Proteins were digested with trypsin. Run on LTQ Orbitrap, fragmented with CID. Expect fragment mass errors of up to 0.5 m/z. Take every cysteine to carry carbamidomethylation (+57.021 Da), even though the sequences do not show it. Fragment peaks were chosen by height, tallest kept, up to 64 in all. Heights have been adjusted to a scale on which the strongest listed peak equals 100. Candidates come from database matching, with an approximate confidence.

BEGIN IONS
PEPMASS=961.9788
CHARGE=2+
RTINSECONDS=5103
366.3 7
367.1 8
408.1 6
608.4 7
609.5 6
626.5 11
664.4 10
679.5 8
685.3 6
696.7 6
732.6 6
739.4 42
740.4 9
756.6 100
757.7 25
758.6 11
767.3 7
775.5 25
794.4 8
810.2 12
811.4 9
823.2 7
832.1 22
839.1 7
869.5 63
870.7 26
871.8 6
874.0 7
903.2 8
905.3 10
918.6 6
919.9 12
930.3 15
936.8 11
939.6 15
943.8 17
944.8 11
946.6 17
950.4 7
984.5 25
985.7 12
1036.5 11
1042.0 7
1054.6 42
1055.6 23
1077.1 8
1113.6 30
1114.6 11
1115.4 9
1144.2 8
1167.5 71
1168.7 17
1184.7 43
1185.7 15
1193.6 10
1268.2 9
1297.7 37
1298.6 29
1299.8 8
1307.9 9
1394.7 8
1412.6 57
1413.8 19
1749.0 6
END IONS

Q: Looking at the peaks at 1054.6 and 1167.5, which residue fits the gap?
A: The spacing of 112.9 matches leucine or isoleucine (L/I), whose residue mass is 113.1.

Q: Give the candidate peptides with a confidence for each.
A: MELHDLAEDLPINWAR, 99%

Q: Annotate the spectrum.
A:
756.6 y6
869.5 y7
984.5 y8
1113.6 y9
1184.7 y10
1297.7 y11
1412.6 y12
775.5 y13++
832.1 y14++
626.5 b5
739.4 b6
939.6 b8
1054.6 b9
1167.5 b10
1749.0 b15
1394.7 y12-H2O
823.2 y14-H2O++
608.4 b5-H2O
1036.5 b9-H2O
740.4 b6 iso1
757.7 y6 iso1
870.7 y7 iso1
985.7 y8 iso1
1055.6 b9 iso1
1114.6 y9 iso1
1168.7 b10 iso1
1185.7 y10 iso1
1298.6 y11 iso1

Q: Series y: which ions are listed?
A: y6, y7, y8, y9, y10, y11, y12, y13 and y14.